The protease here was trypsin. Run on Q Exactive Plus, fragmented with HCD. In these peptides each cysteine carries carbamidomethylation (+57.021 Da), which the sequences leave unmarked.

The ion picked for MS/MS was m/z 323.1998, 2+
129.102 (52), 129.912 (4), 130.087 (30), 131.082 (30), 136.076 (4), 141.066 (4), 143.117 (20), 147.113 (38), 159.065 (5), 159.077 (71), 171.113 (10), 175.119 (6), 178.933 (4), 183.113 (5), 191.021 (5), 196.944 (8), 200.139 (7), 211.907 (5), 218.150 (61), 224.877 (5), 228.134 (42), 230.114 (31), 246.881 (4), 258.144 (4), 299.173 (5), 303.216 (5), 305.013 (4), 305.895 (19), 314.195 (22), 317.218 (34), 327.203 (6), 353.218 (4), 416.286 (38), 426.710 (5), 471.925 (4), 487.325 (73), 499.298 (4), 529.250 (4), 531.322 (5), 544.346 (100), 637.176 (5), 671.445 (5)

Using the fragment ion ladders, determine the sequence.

The precursor at m/z 323.1998 with charge 2+ has a neutral mass of 644.385 Da.

The y series goes from the C-terminus, and its starting value is water plus a proton (19.018):
y1 147.113: +128.095 = K
y2 218.150: +71.037 = A
y3 317.218: +99.068 = V
y4 416.286: +99.068 = V
y5 487.325: +71.039 = A
y6 544.346: +57.021 = G
Difference between MH+ and the last y ion: 101.05 = T

b ladder from the N-terminus, baseline proton = 1.007:
b2 159.077: +158.070 = maybe A + S, or G + T; order not shown
b3 230.114: +71.037 = A

Result: TGAVVAK, 644.386 Da (calculated).

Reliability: 0.99
Peak labels: y1-H2O at 129.10; y1-NH3 at 130.09; a2 at 131.08; b2-H2O at 141.07; int(AV-CO) at 143.12; y1 at 147.11; b2 at 159.08; int(AV) at 171.11; y2-H2O at 200.14; y2 at 218.15; int(GAV) at 228.13; b3 at 230.11; prec-H2O 2+ at 314.20; y3 at 317.22; int(GAVV) at 327.20; y4 at 416.29; y5 at 487.33; y6 at 544.35